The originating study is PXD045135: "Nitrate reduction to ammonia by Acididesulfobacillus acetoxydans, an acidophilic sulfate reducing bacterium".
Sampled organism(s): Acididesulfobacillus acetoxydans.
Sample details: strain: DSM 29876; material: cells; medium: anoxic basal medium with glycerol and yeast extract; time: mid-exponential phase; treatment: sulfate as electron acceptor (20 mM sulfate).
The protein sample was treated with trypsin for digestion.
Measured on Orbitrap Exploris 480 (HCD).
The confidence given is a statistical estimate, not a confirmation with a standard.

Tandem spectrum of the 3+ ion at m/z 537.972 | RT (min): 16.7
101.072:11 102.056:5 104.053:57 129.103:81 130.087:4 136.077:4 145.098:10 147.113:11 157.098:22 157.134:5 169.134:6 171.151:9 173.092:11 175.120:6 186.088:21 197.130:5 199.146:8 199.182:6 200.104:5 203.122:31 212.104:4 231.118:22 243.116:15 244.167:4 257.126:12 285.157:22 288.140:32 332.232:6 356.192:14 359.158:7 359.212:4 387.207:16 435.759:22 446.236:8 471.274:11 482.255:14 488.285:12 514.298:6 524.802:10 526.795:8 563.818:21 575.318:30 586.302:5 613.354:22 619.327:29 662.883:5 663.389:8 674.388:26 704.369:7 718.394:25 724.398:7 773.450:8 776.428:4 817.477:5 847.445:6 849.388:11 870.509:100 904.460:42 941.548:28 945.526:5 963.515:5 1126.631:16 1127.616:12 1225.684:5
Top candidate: GVMVVGQAPVVGADGKK
Certainty: 99%
Mods: none | Calculated monoisotopic mass: 1610.8814 Da | Share of listed intensity explained: 72% | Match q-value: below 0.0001 | Protein: Stage IV sporulation protein B (DEACI_2526, A0A8S0XC70) | Position in protein: 111-127 | Species: Acididesulfobacillus acetoxydans | Neutral mass: 1610.894 Da
Peak assignments: immonium Q = 101.07 | immonium M = 104.05 | a2 = 129.10 | y1-17 = 130.09 | y1 = 147.11 | b2 = 157.10 | int PV-28 = 169.13 | int VV-28 = 171.15 | int GQ = 186.09 | int PV = 197.13 | int VV = 199.15 | int QA = 200.10 | int VM-28 = 203.12 | int VM = 231.12 | int GQA = 257.13 | int VGQ = 285.16 | b3 = 288.14 | y3 = 332.23 | int VGQA = 356.19 | a4 = 359.21 | b4 = 387.21 | y9^2 = 435.76 | y10^2 = 471.27 | y11-17^2 = 526.80 | y12^2 = 563.82 | y6 = 575.32 | y13^2 = 613.35 | y14^2 = 662.88 | y14^2 13C = 663.39 | y7 = 674.39 | b16-18^2 = 724.40 | y8 = 773.45 | y9 = 870.51 | y10 = 941.55 | y12 = 1126.63 | y13 = 1225.68
Further peaks fit a co-eluting peptide: ATGEVMALER, charge 2, m/z 538.78; its peaks: b2 = 173.09 | y1 = 175.12 | b4 = 359.16 | y4 = 488.29 | y5 = 619.33 | y6 = 718.39 | y7 = 847.45 | y8 = 904.46